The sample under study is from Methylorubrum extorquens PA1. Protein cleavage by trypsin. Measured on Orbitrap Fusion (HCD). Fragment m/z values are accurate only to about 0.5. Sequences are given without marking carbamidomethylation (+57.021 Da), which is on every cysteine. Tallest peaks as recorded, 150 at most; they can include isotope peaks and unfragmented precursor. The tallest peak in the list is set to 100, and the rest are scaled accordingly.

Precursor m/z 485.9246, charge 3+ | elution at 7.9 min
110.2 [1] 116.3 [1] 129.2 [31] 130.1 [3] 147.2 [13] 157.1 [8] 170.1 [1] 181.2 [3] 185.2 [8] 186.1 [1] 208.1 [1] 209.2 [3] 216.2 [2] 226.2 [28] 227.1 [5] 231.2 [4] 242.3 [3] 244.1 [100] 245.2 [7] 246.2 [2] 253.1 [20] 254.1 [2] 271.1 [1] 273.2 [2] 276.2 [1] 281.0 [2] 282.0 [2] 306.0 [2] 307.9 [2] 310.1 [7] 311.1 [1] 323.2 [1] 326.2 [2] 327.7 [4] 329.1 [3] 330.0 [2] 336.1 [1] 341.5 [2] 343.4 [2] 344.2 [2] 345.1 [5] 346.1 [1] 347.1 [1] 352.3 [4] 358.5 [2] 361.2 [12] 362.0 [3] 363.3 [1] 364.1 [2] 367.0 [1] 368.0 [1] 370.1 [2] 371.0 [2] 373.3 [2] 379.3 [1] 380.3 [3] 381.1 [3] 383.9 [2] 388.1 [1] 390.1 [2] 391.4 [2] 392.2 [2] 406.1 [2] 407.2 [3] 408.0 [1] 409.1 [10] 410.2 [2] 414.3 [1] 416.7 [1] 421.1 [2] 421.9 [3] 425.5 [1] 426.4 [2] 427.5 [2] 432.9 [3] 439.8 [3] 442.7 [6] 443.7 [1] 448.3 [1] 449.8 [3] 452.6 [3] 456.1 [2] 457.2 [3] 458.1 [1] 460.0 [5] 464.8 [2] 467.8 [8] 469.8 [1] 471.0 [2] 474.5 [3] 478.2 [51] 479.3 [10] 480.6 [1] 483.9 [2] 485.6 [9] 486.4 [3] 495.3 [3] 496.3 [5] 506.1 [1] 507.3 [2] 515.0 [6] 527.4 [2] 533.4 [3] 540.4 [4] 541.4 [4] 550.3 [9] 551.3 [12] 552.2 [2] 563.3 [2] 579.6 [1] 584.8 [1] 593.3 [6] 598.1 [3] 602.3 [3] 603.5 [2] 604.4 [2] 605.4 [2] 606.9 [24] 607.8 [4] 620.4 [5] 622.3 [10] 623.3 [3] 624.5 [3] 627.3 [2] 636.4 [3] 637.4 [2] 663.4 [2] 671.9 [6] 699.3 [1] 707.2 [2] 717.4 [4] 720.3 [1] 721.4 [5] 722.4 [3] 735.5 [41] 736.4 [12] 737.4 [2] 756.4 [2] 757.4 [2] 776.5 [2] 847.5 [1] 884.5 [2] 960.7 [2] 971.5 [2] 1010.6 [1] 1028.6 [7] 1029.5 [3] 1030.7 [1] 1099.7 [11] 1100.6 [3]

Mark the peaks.
ion	m/z
y1 +K	147.2
y2 +P	244.1
y4 +HD	496.3
y5 +K	624.5
y6 +P	721.4
y6²⁺	361.2
y11²⁺	636.4
y12²⁺ +A	671.9
b2 +IA	185.2
b3 +G	242.3
b4 +S	329.1
b5 +K	457.2
b6 +Y	620.4
b7 +D	735.5
b9 +PK	960.7
b11²⁺ +HD	606.9
y1-H2O	129.2
y2-H2O	226.2
y4-H2O	478.2
b5 isotope	458.1
y4-H2O isotope	479.3
b7 isotope	736.4

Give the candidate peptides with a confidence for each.
IAGSKYDPKHDPK
Confidence: secure
Other possibilities: none in contention

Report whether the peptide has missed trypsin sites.
Yes; the enzyme missed 2, after K5 and K9.

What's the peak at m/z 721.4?
That's y6 at m/z 721.4, in other words the last 6 residues (PKHDPK), charge 1+.

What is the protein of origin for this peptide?
Methanol dehydrogenase [cytochrome c] subunit 2 (mxaI, A0A2N9AL61), residues 45 to 57 (shared; other genes: 1).